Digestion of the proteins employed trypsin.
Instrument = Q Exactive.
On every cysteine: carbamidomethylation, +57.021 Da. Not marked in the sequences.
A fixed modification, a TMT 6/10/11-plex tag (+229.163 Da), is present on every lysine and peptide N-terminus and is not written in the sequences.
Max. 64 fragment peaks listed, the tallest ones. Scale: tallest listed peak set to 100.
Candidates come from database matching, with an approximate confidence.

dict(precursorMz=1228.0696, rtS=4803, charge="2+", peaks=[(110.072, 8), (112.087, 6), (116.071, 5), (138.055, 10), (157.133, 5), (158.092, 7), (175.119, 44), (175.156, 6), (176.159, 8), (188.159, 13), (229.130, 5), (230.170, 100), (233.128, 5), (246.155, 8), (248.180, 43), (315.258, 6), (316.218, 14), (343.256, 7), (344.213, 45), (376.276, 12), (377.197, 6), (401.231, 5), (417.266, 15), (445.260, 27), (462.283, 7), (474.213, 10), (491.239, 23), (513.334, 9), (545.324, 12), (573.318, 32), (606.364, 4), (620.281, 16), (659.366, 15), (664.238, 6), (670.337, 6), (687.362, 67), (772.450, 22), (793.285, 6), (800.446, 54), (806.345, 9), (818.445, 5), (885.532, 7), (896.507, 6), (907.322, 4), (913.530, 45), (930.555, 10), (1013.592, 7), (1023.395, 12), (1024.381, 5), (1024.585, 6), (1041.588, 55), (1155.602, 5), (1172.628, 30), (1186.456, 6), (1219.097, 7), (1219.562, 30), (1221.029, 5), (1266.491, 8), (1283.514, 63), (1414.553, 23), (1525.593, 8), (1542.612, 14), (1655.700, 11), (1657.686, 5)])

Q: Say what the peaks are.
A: 175.119 (y1 +R); 246.155 (y2 +A); 377.197 (y3 +M); 491.239 (y4 +N); 620.281 (y5 +Q(deam)); 806.345 (y7 +GE); 1023.395 (y9 +GC); 1186.456 (y10 +Y); 1283.514 (y11 +P); 1414.553 (y12 +M); 1542.612 (y13 +Q); 1655.700 (y14 +L); 344.213 (b1 +N); 445.260 (b2 +T); 573.318 (b3 +Q); 687.362 (b4 +N); 800.446 (b5 +L); 913.530 (b6 +L); 1041.588 (b7 +Q); 1172.628 (b8 +M); 158.092 (y1-NH3); 229.130 (y2-NH3); 474.213 (y4-NH3); 1266.491 (y11-NH3); 1525.593 (y13-NH3); 670.337 (b4-NH3); 896.507 (b6-NH3); 1155.602 (b8-NH3); 316.218 (a1); 417.266 (a2); 545.324 (a3); 659.366 (a4); 772.450 (a5); 885.532 (a6); 1013.592 (a7); 1219.562 (p-NH3²⁺); 664.238 (internal PYGCGE); 112.087 (R-NH3 immonium); 230.170 (tag ion)

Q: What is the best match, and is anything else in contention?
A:
- NTQNLLQMPYGCGEQ(deam)NMAR (prob. 98%)

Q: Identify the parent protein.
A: Alpha-2-macroglobulin (A2M, Q7SIH1), residues 998 to 1016.

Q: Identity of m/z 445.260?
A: The peak at m/z 445.260 is assigned to b2, which represents the first 2 residues (NT), charge 1+.